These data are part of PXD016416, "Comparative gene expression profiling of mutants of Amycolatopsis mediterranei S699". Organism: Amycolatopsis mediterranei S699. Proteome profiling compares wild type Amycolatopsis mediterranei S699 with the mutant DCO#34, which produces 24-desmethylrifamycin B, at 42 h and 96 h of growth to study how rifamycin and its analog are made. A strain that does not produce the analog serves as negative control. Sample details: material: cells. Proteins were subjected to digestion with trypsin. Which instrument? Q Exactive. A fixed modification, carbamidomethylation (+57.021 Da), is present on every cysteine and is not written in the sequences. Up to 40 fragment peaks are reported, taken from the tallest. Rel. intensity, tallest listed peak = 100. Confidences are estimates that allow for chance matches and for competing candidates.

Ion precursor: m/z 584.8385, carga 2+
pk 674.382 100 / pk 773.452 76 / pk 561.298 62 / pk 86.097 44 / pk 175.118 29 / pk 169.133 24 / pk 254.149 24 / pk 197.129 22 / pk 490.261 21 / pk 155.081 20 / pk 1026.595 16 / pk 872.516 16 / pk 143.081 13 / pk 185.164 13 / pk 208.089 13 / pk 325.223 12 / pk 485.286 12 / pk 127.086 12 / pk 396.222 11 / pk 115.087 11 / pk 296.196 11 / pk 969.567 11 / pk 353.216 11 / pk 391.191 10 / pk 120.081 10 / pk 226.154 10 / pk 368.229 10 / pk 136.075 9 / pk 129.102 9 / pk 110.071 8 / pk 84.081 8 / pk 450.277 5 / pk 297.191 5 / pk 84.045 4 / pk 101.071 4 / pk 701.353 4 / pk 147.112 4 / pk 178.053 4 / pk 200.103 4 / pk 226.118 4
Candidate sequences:
* AAGPVVLAVTDR (99%)
Chemical formula: C51H89N15O16
Monoisotopic mass: 1167.6612 Da
Mass error: +1.1 ppm
Matched intensity: 82%
Backbone bonds with an ion: 9 of 11
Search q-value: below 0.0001
Observed mass: 1167.662 Da
Order taken from the database: T10-D11
Peak identities: imm(L/I) at 86.097; a2 at 115.087; int GP-CO at 127.086; b2 at 143.081; int GP at 155.081; int PV-CO at 169.133; y1 at 175.118; int PV at 197.129; b3 at 200.103; int AGP at 226.118; int GPV at 254.149; int PVV at 296.196; int GPVV at 353.216; a5 at 368.229; y3 at 391.191; b5 at 396.222; y9²⁺ at 485.286; y4 at 490.261; y5 at 561.298; y6 at 674.382; y7 at 773.452; y8 at 872.516; y9 at 969.567; y10 at 1026.595